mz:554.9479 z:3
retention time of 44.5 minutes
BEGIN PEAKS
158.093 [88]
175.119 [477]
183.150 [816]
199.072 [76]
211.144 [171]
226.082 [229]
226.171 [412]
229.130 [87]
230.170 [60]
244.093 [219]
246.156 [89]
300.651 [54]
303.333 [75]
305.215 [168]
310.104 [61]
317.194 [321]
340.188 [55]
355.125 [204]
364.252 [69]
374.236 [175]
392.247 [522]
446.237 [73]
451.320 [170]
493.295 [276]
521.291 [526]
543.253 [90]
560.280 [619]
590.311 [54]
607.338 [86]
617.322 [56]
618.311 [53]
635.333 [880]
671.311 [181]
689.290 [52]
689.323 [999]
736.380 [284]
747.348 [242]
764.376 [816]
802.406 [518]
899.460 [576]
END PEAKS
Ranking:
#1 [TMTpro]-SENEPIENEAAR [99%]
Elemental formula: C62[13C]7H112N18[15N]2O27; Monoisotopic mass: 1661.8181 Da; Bonds covered: 11 of 11; Protein's organism: Rattus norvegicus
Peak assignments: y6 689.323, b3 635.333, b4 764.376, internal-PI-28 183.150, y5 560.280, y8 899.460, b2 521.291, b1 392.247, y7 802.406, y1 175.119, y3 317.194, a4 736.380, a2 493.295, b4-17 747.348, internal-EN-18 226.082, internal-EN 244.093, y6-18 671.311, internal-PI 211.144, intact tag 305.215, y5-17 543.253, y2 246.156, y1-17 158.093, y2-17 229.130, a3 607.338, y4 446.237, a1 364.252, b3-18 617.322, internal-EPI 340.188, b3-17 618.311

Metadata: Species: Rattus norvegicus. Sample conditions: material: whole brain. The digesting enzyme was trypsin. Data were collected with HCD fragmentation on Orbitrap Fusion.